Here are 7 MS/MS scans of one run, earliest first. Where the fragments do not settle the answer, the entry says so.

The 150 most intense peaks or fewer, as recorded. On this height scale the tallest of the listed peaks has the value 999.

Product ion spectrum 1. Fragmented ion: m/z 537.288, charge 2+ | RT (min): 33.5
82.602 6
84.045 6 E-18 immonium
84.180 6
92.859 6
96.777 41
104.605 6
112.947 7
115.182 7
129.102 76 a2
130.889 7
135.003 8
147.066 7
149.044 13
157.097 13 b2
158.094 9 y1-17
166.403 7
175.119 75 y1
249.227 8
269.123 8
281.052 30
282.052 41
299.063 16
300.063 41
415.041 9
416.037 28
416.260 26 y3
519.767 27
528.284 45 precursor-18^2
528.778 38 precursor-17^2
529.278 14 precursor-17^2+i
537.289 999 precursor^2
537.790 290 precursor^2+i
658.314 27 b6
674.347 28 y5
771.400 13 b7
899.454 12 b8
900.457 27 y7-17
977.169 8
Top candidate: GVSREEIQR (confidence 0.80)

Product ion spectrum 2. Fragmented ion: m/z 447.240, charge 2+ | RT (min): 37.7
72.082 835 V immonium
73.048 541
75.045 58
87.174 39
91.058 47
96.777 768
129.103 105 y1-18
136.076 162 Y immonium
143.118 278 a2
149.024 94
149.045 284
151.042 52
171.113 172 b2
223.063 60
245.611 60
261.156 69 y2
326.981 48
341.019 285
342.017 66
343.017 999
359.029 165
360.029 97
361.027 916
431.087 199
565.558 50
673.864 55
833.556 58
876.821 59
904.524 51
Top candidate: VAAEYVNK (confidence 0.25)

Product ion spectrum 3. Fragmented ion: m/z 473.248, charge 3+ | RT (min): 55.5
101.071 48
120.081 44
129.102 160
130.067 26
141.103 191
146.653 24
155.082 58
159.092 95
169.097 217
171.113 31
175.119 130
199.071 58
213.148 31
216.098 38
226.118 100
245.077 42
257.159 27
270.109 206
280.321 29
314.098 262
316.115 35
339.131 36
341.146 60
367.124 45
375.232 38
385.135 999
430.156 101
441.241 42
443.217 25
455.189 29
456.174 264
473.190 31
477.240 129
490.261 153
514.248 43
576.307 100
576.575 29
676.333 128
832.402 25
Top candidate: not identified

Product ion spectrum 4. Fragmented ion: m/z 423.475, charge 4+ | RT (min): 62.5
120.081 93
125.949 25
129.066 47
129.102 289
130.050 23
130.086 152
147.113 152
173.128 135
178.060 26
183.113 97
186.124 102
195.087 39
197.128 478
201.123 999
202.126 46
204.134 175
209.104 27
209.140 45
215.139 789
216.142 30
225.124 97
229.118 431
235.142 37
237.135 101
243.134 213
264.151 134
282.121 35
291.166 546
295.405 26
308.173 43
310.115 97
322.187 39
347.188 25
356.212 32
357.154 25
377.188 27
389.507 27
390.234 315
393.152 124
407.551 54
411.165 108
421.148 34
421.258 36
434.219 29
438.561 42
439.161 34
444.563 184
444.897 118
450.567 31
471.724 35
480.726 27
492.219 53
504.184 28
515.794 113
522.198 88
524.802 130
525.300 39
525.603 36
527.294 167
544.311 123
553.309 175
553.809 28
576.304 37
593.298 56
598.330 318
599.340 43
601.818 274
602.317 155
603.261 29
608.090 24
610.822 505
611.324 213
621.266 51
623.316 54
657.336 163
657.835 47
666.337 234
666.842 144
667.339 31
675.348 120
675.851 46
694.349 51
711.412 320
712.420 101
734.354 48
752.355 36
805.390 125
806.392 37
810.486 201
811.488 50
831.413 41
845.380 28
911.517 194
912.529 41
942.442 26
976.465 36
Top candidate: no reliable match

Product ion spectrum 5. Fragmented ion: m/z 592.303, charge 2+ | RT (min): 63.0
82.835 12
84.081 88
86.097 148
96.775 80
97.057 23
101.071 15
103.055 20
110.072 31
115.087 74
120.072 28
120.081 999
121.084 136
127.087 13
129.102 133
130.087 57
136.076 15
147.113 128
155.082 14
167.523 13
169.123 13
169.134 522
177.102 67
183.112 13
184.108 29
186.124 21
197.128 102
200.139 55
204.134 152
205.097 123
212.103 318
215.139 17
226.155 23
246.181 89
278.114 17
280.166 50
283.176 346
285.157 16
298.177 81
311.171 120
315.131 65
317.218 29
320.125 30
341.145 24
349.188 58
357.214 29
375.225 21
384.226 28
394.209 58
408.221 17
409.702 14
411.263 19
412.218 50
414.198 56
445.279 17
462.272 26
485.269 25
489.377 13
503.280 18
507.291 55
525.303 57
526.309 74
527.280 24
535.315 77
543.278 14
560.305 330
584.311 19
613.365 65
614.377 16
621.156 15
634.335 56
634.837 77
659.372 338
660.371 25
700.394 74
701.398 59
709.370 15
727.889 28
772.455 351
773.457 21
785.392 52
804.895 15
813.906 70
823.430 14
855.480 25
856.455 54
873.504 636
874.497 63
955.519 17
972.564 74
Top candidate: no confident match
Part of the spectrum fits: GGPVTLVGQEVK, 2+, precursor 592.34. Ions: 147.113: y1 | 212.103: b3 | 246.181: y2 | 311.171: b4 | 375.225: y3 | 412.218: b5 | 503.280: y4 | 525.303: b6 | 560.305: y5 | 659.372: y6 | 772.455: y7 | 873.504: y8

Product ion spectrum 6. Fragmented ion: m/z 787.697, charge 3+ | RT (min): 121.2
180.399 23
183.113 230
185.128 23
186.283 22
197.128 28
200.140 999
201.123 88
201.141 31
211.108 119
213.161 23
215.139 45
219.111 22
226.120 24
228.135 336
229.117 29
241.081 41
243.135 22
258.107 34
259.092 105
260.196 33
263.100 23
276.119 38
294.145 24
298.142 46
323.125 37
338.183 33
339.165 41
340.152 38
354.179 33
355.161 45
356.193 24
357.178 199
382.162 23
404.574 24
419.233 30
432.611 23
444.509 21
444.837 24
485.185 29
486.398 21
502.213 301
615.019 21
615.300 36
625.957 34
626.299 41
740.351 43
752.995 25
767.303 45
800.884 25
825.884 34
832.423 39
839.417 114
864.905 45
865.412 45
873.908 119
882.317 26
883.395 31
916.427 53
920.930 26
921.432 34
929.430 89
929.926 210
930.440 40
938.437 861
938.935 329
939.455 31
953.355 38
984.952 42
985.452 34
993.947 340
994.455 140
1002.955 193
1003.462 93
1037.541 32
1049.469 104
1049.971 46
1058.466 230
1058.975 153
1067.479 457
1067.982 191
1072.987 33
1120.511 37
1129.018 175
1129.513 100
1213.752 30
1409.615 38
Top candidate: none found

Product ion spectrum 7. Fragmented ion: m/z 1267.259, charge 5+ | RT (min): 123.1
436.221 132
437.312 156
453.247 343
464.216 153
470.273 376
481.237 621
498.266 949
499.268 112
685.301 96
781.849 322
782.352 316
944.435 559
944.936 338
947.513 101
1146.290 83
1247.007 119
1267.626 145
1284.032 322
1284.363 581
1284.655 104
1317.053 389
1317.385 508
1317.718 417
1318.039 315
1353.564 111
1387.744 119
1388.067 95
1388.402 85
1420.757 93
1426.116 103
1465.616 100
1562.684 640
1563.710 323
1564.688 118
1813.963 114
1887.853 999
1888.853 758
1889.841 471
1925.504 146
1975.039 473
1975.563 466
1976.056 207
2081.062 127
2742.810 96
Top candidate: no confident match

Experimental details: The study's record names Escherichia coli and Bacillus subtilis subsp. subtilis 6051-HGW. Sample details: strain: ATCC 6051; material: cells; medium: Bacillus minimal medium with glucose; treatment: glucose-2-13C labeling; dose: 0% 13C2 glucose (natural abundance). Digested with trypsin. Instrument: Q Exactive Plus, HCD.